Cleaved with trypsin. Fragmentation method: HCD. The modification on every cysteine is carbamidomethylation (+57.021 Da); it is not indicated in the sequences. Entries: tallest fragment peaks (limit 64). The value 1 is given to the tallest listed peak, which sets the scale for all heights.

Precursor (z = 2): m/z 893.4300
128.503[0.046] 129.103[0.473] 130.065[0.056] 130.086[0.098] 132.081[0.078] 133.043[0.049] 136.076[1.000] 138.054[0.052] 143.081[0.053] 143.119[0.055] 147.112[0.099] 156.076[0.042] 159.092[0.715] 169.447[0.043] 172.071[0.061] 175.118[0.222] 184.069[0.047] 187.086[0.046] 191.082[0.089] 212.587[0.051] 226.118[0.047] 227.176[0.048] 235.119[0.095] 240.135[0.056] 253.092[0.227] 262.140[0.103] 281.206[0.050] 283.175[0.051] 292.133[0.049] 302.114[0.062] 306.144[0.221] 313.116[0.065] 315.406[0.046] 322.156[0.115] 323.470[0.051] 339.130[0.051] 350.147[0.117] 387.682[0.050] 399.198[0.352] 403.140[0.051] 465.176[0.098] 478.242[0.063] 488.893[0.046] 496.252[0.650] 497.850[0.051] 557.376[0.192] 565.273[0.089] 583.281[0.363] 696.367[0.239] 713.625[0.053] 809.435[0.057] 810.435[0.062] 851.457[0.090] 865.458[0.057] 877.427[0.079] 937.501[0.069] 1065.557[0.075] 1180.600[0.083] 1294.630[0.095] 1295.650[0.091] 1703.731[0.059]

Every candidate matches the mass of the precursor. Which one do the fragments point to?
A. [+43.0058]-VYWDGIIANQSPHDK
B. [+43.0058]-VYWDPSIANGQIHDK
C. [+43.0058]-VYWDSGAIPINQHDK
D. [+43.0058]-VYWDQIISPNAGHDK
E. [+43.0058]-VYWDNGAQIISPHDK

E ([+43.0058]-VYWDNGAQIISPHDK). The b and y ion matches total 8 for A, 6 for B, 6 for C, 6 for D and 11 for E.

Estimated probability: 0.99
Peak annotations: 129.103 y1-H2O, 130.086 y1-NH3, 136.076 imm(Y), 143.081 b1, 147.112 y1, 159.092 imm(W), 172.071 int(NG), 227.176 int(II), 235.119 int(PH), 253.092 int(HD), 262.140 y2, 302.114 int(WD), 306.144 b2, 322.156 int(YW-CO), 350.147 int(YW), 399.198 y3, 465.176 int(YWD), 478.242 y4-H2O, 496.252 y4, 565.273 y5-H2O, 583.281 y5, 696.367 y6, 937.501 y8, 1065.557 y10, 1294.630 y12